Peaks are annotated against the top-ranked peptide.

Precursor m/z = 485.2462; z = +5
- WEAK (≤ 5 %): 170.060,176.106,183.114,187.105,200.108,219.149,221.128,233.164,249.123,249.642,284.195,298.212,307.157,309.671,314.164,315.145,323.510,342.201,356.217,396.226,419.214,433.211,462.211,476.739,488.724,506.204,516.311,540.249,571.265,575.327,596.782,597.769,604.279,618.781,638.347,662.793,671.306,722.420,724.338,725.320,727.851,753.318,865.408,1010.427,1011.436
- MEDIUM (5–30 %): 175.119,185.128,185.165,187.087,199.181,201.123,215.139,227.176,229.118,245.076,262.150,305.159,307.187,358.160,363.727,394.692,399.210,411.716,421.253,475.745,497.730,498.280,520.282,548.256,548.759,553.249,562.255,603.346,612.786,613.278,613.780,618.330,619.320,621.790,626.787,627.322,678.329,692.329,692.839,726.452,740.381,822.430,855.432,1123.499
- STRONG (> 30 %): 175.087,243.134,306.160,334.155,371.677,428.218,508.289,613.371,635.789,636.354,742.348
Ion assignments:
* 175.119 = y1 +R
* 262.150 = y2 +S
* 399.210 = y3 +H
* 200.108 = y3²⁺
* 498.280 = y4 +V
* 249.642 = y4²⁺
* 627.322 = y5 +E
* 314.164 = y5²⁺
* 742.348 = y6 +D
* 371.677 = y6²⁺
* 855.432 = y7 +I
* 428.218 = y7²⁺
* 323.510 = y8³⁺ +L
* 520.282 = y9²⁺ +A
* 243.134 = b2 +IE
* 865.408 = b7
* 433.211 = b7²⁺
* 497.730 = b8²⁺ +E
* 1123.499 = b9 +E
* 562.255 = b9²⁺
* 635.789 = b10²⁺ +F
* 692.329 = b11²⁺ +L
* 727.851 = b12²⁺ +A
* 305.159 = y5-H2O²⁺
* 724.338 = y6-H2O
* 725.320 = y6-NH3
* 419.214 = y7-H2O²⁺
* 618.330 = b5-H2O
* 619.320 = b5-NH3
* 309.671 = b5-H2O²⁺
* 488.724 = b8-H2O²⁺
* 553.249 = b9-H2O²⁺
* 626.787 = b10-H2O²⁺
* 215.139 = a2
* 185.128 = internal-LA
* 199.181 = internal-LI-CO
* 201.123 = internal-ID-CO
* 227.176 = internal-LI
* 229.118 = internal-ID
* 245.076 = internal-DE
* 298.212 = internal-LAL
* 342.201 = internal-LID
* 358.160 = internal-IDE
Peptide call: IEQHKNDEEFLALIDEVHSR
Reliability: 0.99
Mods: none
Molecular formula: C105H164N30O36
Monoisotopic mass: 2421.1925 Da
Explained intensity: 53%
Bond coverage: 14 of 19
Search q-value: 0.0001
Protein match: Fatty acid synthase (PSYICH_LOCUS15116, A0A9P0DBQ1)
Species: Psylliodes chrysocephalus
Precursor neutral mass: 2421.195 Da
Order taken from the database: I1-E2, Q3-D7

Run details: Sample organism: Psylliodes chrysocephalus. Proteins were subjected to digestion with trypsin. Instrument: Q Exactive, HCD.